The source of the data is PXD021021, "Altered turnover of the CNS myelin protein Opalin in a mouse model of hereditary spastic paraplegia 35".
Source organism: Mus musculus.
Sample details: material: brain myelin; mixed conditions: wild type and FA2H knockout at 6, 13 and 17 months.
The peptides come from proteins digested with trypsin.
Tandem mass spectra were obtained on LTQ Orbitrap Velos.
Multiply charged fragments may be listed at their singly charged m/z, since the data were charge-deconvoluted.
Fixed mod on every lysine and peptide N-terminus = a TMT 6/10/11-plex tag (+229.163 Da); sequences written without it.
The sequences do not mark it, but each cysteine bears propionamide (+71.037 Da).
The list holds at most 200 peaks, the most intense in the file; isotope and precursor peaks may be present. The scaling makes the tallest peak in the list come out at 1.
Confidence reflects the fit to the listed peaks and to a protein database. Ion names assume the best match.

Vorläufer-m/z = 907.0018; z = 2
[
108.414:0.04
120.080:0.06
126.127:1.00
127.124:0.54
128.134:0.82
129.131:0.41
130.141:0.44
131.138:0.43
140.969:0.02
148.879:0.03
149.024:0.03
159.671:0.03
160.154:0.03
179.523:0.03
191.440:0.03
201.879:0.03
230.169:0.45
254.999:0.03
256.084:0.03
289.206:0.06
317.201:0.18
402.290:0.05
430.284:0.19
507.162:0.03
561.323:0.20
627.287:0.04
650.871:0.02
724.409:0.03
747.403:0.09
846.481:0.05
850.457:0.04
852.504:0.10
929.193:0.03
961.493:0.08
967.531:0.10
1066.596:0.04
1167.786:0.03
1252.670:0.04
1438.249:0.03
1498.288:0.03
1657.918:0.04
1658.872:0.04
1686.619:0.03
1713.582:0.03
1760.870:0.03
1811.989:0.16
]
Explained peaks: 120.080: F immonium | 126.127: tag reporter | 127.124: tag reporter | 128.134: tag reporter | 129.131: tag reporter | 130.141: tag reporter | 131.138: tag reporter | 230.169: tag ion | 289.206: a1 | 317.201: b1 | 402.290: a2 | 430.284: b2 | 561.323: b3 | 650.871: b7-H2O^2 | 724.409: b8^2 | 747.403: b4 | 846.481: b5 | 852.504: y5 | 961.493: b6 | 967.531: y6 | 1066.596: y7 | 1252.670: y8
Plausible peptides:
1. SLMWVN[Deamidated]KESFL, 99%
Elemental formula: C79[13C]8H135N15[15N]2O22S
Error: -0.4 ppm
Taxon: Mus musculus